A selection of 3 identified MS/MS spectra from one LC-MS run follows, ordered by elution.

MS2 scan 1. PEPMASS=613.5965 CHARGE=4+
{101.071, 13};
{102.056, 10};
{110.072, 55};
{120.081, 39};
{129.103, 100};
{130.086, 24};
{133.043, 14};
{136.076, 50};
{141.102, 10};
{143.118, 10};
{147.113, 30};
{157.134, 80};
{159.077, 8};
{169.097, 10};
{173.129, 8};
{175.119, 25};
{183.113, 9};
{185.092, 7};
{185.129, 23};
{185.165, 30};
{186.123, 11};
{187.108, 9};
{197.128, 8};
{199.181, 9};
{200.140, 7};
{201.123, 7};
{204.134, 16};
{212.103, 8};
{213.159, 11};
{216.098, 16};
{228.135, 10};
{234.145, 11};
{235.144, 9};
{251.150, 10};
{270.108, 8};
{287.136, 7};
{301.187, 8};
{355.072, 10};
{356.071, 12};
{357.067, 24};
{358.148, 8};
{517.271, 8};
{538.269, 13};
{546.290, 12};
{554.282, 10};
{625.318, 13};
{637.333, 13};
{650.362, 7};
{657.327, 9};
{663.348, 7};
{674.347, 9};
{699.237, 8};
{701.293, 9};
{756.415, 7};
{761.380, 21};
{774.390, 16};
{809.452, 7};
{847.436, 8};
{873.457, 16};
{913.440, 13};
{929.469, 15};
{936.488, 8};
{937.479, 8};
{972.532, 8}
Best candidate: ALTGGIAHLFKQNKVVHVNGYGK
Confidence: 90%
Fragment assignments: Imm-Q 101.071 | Imm-H 110.072 | Imm-F 120.081 | y1-H2O 129.103 | y1-NH3 130.086 | Imm-Y 136.076 | y1 147.113 | a2 157.134 | int TG 159.077 | b2 185.129 | y2-H2O 186.123 | y2-NH3 187.108 | y2 204.134 | int TGG 216.098 | int GGI 228.135 | int HL 251.150 | y5 538.269 | y6 637.333 | y12-NH3^2 663.348 | y21^3 756.415 | y7 774.390 | y14^2 809.452 | y8 873.457 | y9 972.532

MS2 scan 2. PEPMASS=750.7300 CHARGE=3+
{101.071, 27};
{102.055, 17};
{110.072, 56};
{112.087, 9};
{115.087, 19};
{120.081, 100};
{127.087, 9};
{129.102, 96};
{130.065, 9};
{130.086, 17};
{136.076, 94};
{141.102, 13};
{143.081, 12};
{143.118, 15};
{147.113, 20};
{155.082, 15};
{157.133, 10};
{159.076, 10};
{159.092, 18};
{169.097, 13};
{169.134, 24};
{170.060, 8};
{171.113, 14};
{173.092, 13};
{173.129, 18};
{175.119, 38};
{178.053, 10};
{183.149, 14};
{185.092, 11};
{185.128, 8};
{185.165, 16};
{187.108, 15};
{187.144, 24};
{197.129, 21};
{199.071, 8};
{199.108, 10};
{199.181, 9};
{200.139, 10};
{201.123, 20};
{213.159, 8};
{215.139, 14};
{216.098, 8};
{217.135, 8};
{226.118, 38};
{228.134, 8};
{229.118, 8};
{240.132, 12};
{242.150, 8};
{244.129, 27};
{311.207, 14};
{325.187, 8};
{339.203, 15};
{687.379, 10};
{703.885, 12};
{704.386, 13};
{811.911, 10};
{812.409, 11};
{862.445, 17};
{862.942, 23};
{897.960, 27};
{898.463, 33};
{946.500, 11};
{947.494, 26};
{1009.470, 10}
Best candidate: AATIVATSEGSLWGLDRVTFR
Confidence: 90%
Fragment assignments: Imm-E 102.055 | Imm-R-NH3 112.087 | a2 115.087 | Imm-F 120.081 | b2 143.081 | Imm-W 159.092 | y1 175.119 | b3-H2O 226.118 | b3 244.129 | b4-H2O 339.203 | y12^2 703.885 | y12^2 13C 704.386 | y14^2 811.911 | y14^2 13C 812.409 | y15^2 862.445 | y15^2 13C 862.942 | y16^2 897.960 | y16^2 13C 898.463 | y17^2 947.494

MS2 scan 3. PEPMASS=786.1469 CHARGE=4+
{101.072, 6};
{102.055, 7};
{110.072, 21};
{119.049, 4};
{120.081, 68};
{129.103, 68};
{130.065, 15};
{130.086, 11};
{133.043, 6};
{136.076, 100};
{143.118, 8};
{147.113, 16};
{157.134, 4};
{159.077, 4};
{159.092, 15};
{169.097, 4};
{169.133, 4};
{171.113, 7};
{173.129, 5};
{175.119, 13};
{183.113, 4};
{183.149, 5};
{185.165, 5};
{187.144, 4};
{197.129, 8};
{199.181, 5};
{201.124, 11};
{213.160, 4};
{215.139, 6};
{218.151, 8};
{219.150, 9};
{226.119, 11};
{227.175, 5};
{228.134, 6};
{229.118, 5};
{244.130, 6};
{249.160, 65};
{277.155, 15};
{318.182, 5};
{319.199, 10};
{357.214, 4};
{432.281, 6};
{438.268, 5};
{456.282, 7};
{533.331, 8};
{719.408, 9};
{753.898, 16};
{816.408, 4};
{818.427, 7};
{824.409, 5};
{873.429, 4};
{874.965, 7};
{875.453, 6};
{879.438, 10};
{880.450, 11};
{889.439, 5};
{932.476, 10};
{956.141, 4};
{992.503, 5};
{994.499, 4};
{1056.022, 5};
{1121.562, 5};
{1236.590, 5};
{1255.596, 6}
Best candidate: YILDKVEEGAFVKEHFDELC(+57.02)WTLTAK
Confidence: 90%
Fragment assignments: Imm-E 102.055 | Imm-H 110.072 | Imm-F 120.081 | y1-H2O 129.103 | y1-NH3 130.086 | Imm-C(cam) 133.043 | Imm-Y 136.076 | y1 147.113 | Imm-W 159.092 | int TL-CO 187.144 | int TL-H2O 197.129 | int IL-CO 199.181 | y2-NH3 201.124 | int TL 215.139 | y2 218.151 | int IL 227.175 | int LD 229.118 | int DK 244.130 | a2 249.160 | b2 277.155 | int AFV 318.182 | y3 319.199 | int LDK 357.214 | y4 432.281 | int LDKV 456.282 | y5 533.331 | y6 719.408 | y7 879.438 | y14^2 889.439 | y9 1121.562 | y10 1236.590

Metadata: The sample comes from Homo sapiens. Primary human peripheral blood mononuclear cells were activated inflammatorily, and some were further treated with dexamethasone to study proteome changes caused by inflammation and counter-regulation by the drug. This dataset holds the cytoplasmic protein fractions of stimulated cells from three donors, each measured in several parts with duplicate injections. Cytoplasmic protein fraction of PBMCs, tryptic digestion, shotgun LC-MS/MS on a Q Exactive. Sample details: material: peripheral blood mononuclear cells; treatment: inflammatory stimulation; extract: cytoplasmic protein fraction; method: Q Exactive, shotgun LC-MS/MS. Cleaved with trypsin. Fragmented using HCD.